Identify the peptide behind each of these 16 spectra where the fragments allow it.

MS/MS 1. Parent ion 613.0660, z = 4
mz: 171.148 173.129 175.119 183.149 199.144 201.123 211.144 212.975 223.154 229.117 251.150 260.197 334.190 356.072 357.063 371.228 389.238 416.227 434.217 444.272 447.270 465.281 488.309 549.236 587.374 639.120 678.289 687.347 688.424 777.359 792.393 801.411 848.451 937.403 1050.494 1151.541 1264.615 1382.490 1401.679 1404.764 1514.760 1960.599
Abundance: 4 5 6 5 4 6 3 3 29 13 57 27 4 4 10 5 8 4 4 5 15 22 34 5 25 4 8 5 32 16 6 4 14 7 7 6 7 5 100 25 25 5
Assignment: HLTIPYFRDEELSC(+57.02)TVVELK - secure, 99%
Molecular formula: C110H173N27O34S | Backbone bonds with an ion: 10 of 19
What each peak is:
- 260.197: y2
- 389.238: y3
- 488.309: y4
- 587.374: y5
- 688.424: y6
- 848.451: y7
- 251.150: b2
- 465.281: b4
- 1401.679: b11
- 1514.760: b12
- 801.411: b13++
- 371.228: y3-H2O
- 334.190: b3-H2O
- 447.270: b4-H2O
- 792.393: b13-H2O++
- 223.154: a2
- 171.148: int(VV-CO)
- 173.129: int(LS-CO)
- 183.149: int(IP-CO)
- 199.144: int(VV)
- 201.123: int(LS)
- 211.144: int(IP)
- 229.117: int(VE)

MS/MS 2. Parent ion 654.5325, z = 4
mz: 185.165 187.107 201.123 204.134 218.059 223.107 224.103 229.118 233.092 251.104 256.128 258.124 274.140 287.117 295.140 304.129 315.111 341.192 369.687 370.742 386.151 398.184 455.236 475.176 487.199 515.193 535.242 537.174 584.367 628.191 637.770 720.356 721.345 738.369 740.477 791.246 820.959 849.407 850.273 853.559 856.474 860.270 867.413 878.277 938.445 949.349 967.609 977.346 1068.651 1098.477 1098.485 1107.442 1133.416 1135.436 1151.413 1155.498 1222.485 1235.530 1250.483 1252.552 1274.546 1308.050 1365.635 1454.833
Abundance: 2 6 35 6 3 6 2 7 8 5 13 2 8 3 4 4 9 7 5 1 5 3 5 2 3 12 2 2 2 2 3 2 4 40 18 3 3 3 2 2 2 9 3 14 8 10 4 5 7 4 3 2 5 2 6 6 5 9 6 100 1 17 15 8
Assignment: DLC(+57.02)GC(+57.02)YSVSSVLPGC(+57.02)AEPWNHGK plus a sodium ion in place of a proton (+21.982 Da), site not determined - probable, 90%
What each peak is:
- 204.134: y2
- 341.192: y3
- 455.236: y4
- 738.369: y6
- 369.687: y6++
- 867.413: y7
- 938.445: y8
- 1098.477: y9
- 1155.498: y10
- 1252.552: y11
- 1365.635: y12
- 251.104: b2
- 791.246: b6
- 878.277: b7
- 977.346: b8
- 1151.413: b10
- 1250.483: b11
- 187.107: y2-NH3
- 721.345: y6-NH3
- 849.407: y7-H2O
- 1235.530: y11-NH3
- 233.092: b2-H2O
- 860.270: b7-H2O
- 223.107: a2
- 949.349: a8
- 1222.485: a11
- 1308.050: precursor++
- 218.059: int(C(+57.02)G)
- 256.128: int(SVS-H2O)
- 274.140: int(SVS)
- 315.111: int(PGC(+57.02))
- 386.151: int(PGC(+57.02)A)
- 398.184: int(PWN)
- 515.193: int(PGC(+57.02)AE)
- 535.242: int(PWNH)

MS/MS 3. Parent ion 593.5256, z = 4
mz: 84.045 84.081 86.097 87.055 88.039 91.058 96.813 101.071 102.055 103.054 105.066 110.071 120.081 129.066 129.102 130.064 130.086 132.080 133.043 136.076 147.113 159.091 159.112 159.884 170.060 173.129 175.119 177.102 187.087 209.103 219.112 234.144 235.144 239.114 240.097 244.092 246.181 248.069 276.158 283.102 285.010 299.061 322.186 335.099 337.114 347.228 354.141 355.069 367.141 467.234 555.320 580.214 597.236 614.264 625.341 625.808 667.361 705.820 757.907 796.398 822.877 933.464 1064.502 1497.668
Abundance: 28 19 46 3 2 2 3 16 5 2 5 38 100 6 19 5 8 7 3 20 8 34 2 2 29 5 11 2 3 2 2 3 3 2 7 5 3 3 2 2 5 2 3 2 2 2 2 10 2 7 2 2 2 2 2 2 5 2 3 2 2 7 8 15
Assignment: WQQGNIFSC(+57.02)SVMHEALH(+57.02)NR - favoured, 70%
What each peak is:
- 175.119: y1
- 667.361: y5
- 796.398: y6
- 933.464: y7
- 467.234: y7++
- 1064.502: y8
- 625.808: y10++
- 705.820: y11++
- 1497.668: y12
- 822.877: y13++
- 614.264: b5
- 597.236: b5-NH3
- 248.069: int(SC(+57.02))
- 335.099: int(SC(+57.02)S)
- 84.045: imm(E-H2O)
- 86.097: imm(L/I)
- 87.055: imm(N)
- 101.071: imm(Q)
- 102.055: imm(E)
- 110.071: imm(H)
- 120.081: imm(F)
- 133.043: imm(C(cam))
- 159.091: imm(W)

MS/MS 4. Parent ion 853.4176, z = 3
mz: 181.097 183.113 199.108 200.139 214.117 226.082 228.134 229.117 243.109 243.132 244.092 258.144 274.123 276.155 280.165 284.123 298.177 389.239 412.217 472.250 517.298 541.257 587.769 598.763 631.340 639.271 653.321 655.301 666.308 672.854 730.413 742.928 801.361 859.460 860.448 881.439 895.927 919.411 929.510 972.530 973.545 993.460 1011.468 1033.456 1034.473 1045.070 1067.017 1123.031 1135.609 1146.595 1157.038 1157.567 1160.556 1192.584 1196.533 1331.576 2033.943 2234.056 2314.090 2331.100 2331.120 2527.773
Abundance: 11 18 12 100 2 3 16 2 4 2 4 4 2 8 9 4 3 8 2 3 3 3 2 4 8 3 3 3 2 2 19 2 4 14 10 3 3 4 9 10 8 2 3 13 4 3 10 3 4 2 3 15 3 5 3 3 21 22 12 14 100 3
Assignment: NIPTVNENLENYYLEVNQLEK with a sodium ion in place of a proton (+21.982 Da); the site is not settled - probable, 90%
What each peak is:
- 276.155: y2
- 389.239: y3
- 517.298: y4
- 631.340: y5
- 730.413: y6
- 859.460: y7
- 972.530: y8
- 1135.609: y9
- 895.927: y14++
- 2033.943: y16
- 1067.017: y17++
- 2234.056: y18
- 2331.120: y19
- 228.134: b2
- 258.144: y2-H2O
- 2314.090: y19-NH3
- 1157.038: y19-H2O++
- 200.139: a2
- 181.097: int(PT-H2O)
- 199.108: int(PT)
- 214.117: int(VN)
- 226.082: int(NE-H2O)
- 229.117: int(EV)
- 243.109: int(NQ)
- 243.132: int(LE)
- 244.092: int(NE)
- 280.165: int(PTV-H2O)
- 298.177: int(PTV)
- 412.217: int(PTVN)
- 655.301: int(PTVNEN)

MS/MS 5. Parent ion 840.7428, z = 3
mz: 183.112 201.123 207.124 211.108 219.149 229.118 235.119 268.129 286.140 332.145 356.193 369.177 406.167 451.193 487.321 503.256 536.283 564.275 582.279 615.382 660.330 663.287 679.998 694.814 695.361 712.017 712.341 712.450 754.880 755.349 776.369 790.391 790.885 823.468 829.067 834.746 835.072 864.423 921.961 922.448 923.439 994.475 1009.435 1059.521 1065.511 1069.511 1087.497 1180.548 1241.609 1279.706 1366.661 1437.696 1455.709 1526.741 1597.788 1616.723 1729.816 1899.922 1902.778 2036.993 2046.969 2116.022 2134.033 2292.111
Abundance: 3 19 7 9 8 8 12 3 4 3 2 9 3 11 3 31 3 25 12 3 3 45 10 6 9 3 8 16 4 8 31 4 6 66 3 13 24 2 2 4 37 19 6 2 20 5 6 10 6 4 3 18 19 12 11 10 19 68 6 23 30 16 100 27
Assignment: EVGTPHGIILDSVDAAFIC(+57.02)PGSSR, carrying a sodium ion in place of a proton (+21.982 Da) at an undetermined site - probable, 90%
What each peak is:
- 503.256: y5
- 663.287: y6
- 332.145: y6++
- 776.369: y7
- 923.439: y8
- 994.475: y9
- 1065.511: y10
- 1180.548: y11
- 1616.723: y15
- 1729.816: y16
- 921.961: y17++
- 1899.922: y18
- 2036.993: y19
- 2134.033: y20
- 2292.111: y22
- 229.118: b2
- 286.140: b3
- 1241.609: b12
- 1455.709: b14
- 1526.741: b15
- 1597.788: b16
- 2116.022: y20-H2O
- 211.108: b2-H2O
- 268.129: b3-H2O
- 369.177: b4-H2O
- 1437.696: b14-H2O
- 754.880: b15-H2O++
- 790.391: b16-H2O++
- 201.123: a2
- 834.746: precursor-H2O+++
- 835.072: precursor-NH3+++
- 207.124: int(PH-CO)
- 235.119: int(PH)

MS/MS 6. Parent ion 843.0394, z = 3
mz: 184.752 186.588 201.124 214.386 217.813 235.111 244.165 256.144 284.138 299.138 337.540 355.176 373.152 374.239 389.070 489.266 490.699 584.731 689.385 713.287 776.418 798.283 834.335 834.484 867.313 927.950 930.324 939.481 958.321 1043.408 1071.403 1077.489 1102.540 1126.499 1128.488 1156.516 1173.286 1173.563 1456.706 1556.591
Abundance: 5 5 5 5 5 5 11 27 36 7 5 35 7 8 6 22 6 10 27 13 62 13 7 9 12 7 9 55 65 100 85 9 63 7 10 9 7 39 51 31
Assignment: SGAGTEDSAC(+57.02)IPWAYYSTVDQVK + a sodium ion in place of a proton (+21.982 Da) (site open) - probable, 90%
What each peak is:
- 374.239: y3
- 489.266: y4
- 689.385: y6
- 776.418: y7
- 939.481: y8
- 1102.540: y9
- 1173.563: y10
- 1456.706: y12
- 1077.489: y18++
- 1156.516: y20++
- 798.283: b9
- 958.321: b10
- 1071.403: b11
- 930.324: a10
- 1043.408: a11
- 201.124: int(TV)
- 256.144: int(PW-CO)
- 284.138: int(PW)
- 355.176: int(PWA)

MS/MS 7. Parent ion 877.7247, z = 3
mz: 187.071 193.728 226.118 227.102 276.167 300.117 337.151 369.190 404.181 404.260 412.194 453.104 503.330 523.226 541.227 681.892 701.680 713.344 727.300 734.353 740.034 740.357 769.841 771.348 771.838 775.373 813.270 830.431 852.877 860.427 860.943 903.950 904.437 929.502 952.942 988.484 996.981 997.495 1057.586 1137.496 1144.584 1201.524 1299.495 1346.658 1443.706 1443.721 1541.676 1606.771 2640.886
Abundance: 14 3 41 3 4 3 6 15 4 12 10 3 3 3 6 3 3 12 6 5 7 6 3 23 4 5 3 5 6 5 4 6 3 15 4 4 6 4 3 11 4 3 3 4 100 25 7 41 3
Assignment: ADEPQWSLYPSDSQVS(+79.97)EEVKTR - probable, 95%
Molecular formula: C110H168N29O44P | Backbone bonds with an ion: 8 of 21
What each peak is:
- 276.167: y2
- 404.260: y3
- 503.330: y4
- 1541.676: y13
- 771.348: y13++
- 852.877: y14++
- 952.942: y16++
- 187.071: b2
- 541.227: b5
- 727.300: b6
- 830.431: y7-H3PO4
- 929.502: y8-H3PO4
- 1144.584: y10-H3PO4
- 1346.658: y12-H3PO4
- 1443.706: y13-H3PO4
- 1606.771: y14-H3PO4
- 860.427: y15-H3PO4++
- 903.950: y16-H3PO4++
- 996.981: y17-H3PO4++
- 226.118: int(PQ)
- 227.102: int(EP)
- 300.117: int(PSD)
- 775.373: int(PQWSLY)

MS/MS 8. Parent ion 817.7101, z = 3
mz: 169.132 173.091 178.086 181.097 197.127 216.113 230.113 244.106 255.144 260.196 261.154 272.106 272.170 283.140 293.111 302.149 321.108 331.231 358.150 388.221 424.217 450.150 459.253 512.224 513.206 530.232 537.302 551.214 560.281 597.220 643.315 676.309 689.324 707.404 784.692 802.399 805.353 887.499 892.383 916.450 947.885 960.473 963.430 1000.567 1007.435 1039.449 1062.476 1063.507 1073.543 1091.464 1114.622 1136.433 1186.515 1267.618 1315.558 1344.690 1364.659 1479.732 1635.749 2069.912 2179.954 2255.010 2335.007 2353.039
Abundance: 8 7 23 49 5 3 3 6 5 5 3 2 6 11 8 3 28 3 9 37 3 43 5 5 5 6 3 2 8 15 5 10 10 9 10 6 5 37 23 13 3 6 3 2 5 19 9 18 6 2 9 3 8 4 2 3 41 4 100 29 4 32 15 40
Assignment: no reliable match

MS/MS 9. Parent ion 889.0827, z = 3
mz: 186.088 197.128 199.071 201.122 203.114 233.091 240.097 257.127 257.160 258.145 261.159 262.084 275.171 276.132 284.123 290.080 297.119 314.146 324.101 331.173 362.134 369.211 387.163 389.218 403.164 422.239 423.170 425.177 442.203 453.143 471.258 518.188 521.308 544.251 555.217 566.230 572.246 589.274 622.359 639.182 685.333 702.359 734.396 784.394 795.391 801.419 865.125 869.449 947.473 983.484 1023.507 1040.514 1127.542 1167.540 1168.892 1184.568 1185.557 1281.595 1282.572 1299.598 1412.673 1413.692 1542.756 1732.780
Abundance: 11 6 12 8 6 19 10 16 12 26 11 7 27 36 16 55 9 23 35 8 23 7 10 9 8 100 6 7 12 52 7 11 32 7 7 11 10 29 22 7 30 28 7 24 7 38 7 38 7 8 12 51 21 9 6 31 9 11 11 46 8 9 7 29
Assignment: ANQQFLVYC(+57.02)EIDGSGNGW(+3.99)TVFQK - probable, 90%
Molecular formula: C118H173N31O38S | Backbone bonds with an ion: 17 of 22
What each peak is:
- 275.171: y2
- 422.239: y3
- 521.308: y4
- 261.159: y4++
- 622.359: y5
- 869.449: y7
- 983.484: y8
- 1040.514: y9
- 1127.542: y10
- 1184.568: y11
- 1299.598: y12
- 1412.673: y13
- 186.088: b2
- 314.146: b3
- 442.203: b4
- 589.274: b5
- 702.359: b6
- 801.419: b7
- 257.160: y2-H2O
- 258.145: y2-NH3
- 795.391: y6-NH3
- 1023.507: y9-NH3
- 1167.540: y11-NH3
- 1281.595: y12-H2O
- 1282.572: y12-NH3
- 297.119: b3-NH3
- 425.177: b4-NH3
- 572.246: b5-NH3
- 685.333: b6-NH3
- 784.394: b7-NH3
- 947.473: b8-NH3
- 201.122: int(TV)
- 262.084: int(C(+57.02)E-CO)
- 276.132: int(QF)
- 290.080: int(C(+57.02)E)
- 324.101: int(YC(+57.02))
- 389.218: int(QFL)
- 403.164: int(C(+57.02)EI)
- 423.170: int(VYC(+57.02))
- 453.143: int(YC(+57.02)E)
- 518.188: int(C(+57.02)EID)
- 566.230: int(YC(+57.02)EI)

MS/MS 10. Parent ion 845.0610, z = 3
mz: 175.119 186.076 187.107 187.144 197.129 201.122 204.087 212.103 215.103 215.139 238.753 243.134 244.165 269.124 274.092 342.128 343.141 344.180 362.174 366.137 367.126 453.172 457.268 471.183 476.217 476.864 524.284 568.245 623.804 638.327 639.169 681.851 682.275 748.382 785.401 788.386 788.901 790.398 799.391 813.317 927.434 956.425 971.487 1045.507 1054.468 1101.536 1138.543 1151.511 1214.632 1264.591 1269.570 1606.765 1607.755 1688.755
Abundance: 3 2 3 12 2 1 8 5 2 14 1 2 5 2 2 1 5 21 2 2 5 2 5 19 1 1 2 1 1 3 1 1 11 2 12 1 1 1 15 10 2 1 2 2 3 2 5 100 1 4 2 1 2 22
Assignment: TLEIPGNSDPNMIPD(-18.01)GDFNSYVR - uncertain, 45% or TLEIPGNSDPNMIPDGD(-18.01)FNSYVR - uncertain, 45%
The fragments leave the site open.
What each peak is under the best match:
- 175.119: y1
- 524.284: y4
- 638.327: y5
- 785.401: y6
- 1054.468: y9
- 1151.511: y10
- 1264.591: y11
- 215.139: b2
- 344.180: b3
- 457.268: b4
- 927.434: b9
- 1138.543: b11
- 1269.570: b12
- 623.804: y11-H2O++
- 197.129: b2-H2O
- 187.144: a2
- 212.103: int(PN)
- 243.134: int(LE)
- 269.124: int(PGN)
- 343.141: int(PNM)
- 367.126: int(PD(-18.01)GD)
- 471.183: int(PGNSD)

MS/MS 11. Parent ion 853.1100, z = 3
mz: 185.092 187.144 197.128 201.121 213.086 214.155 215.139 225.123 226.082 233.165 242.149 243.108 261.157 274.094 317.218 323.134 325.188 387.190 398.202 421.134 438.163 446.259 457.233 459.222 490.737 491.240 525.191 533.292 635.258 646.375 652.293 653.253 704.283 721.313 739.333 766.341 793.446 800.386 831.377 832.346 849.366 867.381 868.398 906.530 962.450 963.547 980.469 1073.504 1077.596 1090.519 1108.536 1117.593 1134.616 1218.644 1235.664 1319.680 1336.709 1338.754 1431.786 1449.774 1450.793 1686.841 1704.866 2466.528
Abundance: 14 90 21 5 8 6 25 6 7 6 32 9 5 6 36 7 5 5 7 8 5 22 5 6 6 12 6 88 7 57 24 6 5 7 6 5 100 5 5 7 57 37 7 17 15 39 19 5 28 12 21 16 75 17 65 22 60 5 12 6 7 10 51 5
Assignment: TLN(-17.03)QPDSQLQLTTGNGLFLSEGLK - uncertain, 55% or TLNQ(-17.03)PDSQLQLTTGNGLFLSEGLK - outside chance, 15%
The fragments leave the site open.
What each peak is under the best match:
- 317.218: y3
- 446.259: y4
- 533.292: y5
- 646.375: y6
- 793.446: y7
- 906.530: y8
- 963.547: y9
- 1077.596: y10
- 1134.616: y11
- 1235.664: y12
- 1336.709: y13
- 215.139: b2
- 652.293: b6
- 739.333: b7
- 867.381: b8
- 980.469: b9
- 1108.536: b10
- 1117.593: y11-NH3
- 1218.644: y12-NH3
- 1319.680: y13-NH3
- 1431.786: y14-H2O
- 197.128: b2-H2O
- 721.313: b7-H2O
- 849.366: b8-H2O
- 962.450: b9-H2O
- 1090.519: b10-H2O
- 187.144: a2
- 185.092: int(PD-CO)
- 213.086: int(PD)
- 214.155: int(QL-CO)
- 226.082: int(N(-17.03)Q)
- 233.165: int(LF-CO)
- 242.149: int(QL)
- 261.157: int(LF)
- 323.134: int(N(-17.03)QP)
- 387.190: int(LSEG)
- 438.163: int(N(-17.03)QPD)

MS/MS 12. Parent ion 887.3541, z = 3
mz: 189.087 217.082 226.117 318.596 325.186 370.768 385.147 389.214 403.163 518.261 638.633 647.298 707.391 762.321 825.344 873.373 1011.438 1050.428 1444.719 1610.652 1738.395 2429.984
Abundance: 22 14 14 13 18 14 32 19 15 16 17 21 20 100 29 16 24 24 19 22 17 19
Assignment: DTWVEH(+57.02)WPEEDEC(+57.02)QDEENQK - outside chance, 30% or DTWVE(+57.02)HWPEEDEC(+57.02)QDEENQK - outside chance, 10%
The fragments leave the site open.
What each peak is under the best match:
- 389.214: y3
- 518.261: y4
- 647.298: y5
- 762.321: y6
- 1050.428: y8
- 217.082: b2
- 403.163: b3
- 825.344: b6
- 1011.438: b7
- 1610.652: b12
- 873.373: y7-NH3
- 385.147: b3-H2O
- 189.087: a2

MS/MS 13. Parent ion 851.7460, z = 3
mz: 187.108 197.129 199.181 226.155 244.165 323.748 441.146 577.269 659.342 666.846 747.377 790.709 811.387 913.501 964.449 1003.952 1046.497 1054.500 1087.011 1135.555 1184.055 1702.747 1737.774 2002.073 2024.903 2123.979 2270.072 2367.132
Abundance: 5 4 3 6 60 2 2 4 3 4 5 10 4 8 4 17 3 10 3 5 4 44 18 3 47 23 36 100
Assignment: SVPPSASHVAPTETFTYEWTVPK with a sodium ion in place of a proton (+21.982 Da) (unlocalised) - uncertain, 40%
What each peak is:
- 244.165: y2
- 964.449: y16++
- 1087.011: y19++
- 2270.072: y20
- 1135.555: y20++
- 2367.132: y21
- 1184.055: y21++
- 187.108: b2
- 226.155: y2-H2O
- 197.129: int(VP)
- 577.269: int(PPSASH)

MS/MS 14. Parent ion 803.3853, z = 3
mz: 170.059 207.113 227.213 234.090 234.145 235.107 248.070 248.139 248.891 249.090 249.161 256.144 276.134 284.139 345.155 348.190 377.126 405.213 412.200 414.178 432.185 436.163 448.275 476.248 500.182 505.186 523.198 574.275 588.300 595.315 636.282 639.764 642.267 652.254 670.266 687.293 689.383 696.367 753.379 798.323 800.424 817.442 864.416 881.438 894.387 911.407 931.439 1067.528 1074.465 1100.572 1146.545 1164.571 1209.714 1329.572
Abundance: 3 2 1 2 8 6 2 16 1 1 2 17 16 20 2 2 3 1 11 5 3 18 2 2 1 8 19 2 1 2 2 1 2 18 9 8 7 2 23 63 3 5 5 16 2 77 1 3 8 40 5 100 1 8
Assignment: (+57.02)-AFC(+57.02)SFQIYAVPWQGTM(+15.99)TLSK - favoured, 75%
What each peak is:
- 234.145: y2
- 448.275: y4
- 595.315: y5
- 696.367: y6
- 753.379: y7
- 881.438: y8
- 1067.528: y9
- 1164.571: y10
- 276.134: b2
- 436.163: b3
- 523.198: b4
- 670.266: b5
- 798.323: b6
- 911.407: b7
- 1074.465: b8
- 689.383: y7-CH4SO
- 817.442: y8-CH4SO
- 864.416: y8-NH3
- 1100.572: y10-CH4SO
- 574.275: y10-NH3++
- 505.186: b4-H2O
- 652.254: b5-H2O
- 894.387: b7-NH3
- 248.139: a2
- 642.267: a5
- 207.113: int(SF-CO)
- 235.107: int(SF)
- 248.070: int(C(+57.02)S)
- 249.090: int(TM(+15.99))
- 256.144: int(PW-CO)
- 284.139: int(PW)
- 348.190: int(IYA)
- 405.213: int(QIY)
- 412.200: int(PWQ)
- 476.248: int(SFQI)

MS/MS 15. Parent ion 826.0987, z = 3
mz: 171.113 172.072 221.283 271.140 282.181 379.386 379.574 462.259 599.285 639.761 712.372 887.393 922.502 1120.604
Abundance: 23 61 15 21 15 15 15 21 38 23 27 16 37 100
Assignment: GNVLSLEC(+57.02)IAEGLPTPIIYW(+31.99)AK - uncertain, 40%
What each peak is:
- 599.285: y4
- 712.372: y5
- 922.502: y7
- 1120.604: y9
- 172.072: b2
- 271.140: b3
- 171.113: int(GL)

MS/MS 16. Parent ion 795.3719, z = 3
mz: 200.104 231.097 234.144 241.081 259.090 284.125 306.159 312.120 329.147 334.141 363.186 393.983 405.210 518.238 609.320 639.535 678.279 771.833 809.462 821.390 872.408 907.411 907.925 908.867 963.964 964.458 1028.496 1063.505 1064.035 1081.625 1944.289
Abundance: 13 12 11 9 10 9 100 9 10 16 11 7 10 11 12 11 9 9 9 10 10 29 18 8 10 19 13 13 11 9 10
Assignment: unknown

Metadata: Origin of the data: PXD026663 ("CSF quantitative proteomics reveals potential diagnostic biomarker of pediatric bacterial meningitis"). The sample is from Homo sapiens. CSF 50 ul, RapigestSF denaturation, DTT reduction, IAM alkylation, overnight trypsin digestion, desalting; nanoLC (EASY-nLC 1000) Q Exactive Plus, 120 min gradient, DDA HCD. Digested with trypsin. The software merged each recognised isotope cluster into one peak at charge 1.